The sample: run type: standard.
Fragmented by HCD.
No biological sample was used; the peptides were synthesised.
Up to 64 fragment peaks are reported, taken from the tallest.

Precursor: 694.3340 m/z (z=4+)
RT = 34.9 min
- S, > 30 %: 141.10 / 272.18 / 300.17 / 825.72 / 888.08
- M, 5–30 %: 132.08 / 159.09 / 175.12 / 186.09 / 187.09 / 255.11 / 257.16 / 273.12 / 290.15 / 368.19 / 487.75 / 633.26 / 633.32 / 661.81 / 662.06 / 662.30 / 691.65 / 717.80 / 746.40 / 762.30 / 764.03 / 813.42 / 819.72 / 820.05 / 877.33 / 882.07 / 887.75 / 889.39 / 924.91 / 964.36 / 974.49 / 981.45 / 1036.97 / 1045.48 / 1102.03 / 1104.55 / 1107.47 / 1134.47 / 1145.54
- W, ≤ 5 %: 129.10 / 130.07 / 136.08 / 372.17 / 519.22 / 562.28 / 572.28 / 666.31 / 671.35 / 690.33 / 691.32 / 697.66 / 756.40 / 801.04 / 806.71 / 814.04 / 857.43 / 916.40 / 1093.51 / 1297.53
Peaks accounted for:
175.12: y1 +R
290.15: y2 +D
519.22: y4 +ND
633.26: y5 +N
762.30: y6 +E
877.33: y7 +D
964.36: y8 +S
1134.47: y10 +GL
1297.53: y11 +Y
717.80: y12++ +H
889.39: y15++ +SQK
924.91: y16++ +A
981.45: y17++ +L
1045.48: y18++ +Q
1102.03: y19++ +I
1145.54: y20++ +S
764.03: y20+++
806.71: y21+++ +Q
825.72: y22+++ +G
887.75: y23+++ +W
300.17: b2 +LW
572.28: b5 +GQS
813.42: b7 +IQ
273.12: y2-NH3
916.40: y16-NH3++
1036.97: y18-NH3++
1093.51: y19-NH3++
272.18: a2
186.09: int GQ
257.16: int QK
372.17: int WGQ
136.08: immonium Y
159.09: immonium W
888.08: y23+++ M+1
Peptide: LWGQSIQLASQKHYGLSDENNDDR
Confidence in the match: 99%
Alternatives: none close
Modified residues: none
Calculated mass: 2773.3056 Da
Intensity explained: 68%
Backbone bonds with an ion: 19 of 23
Precursor neutral mass: 2773.307 Da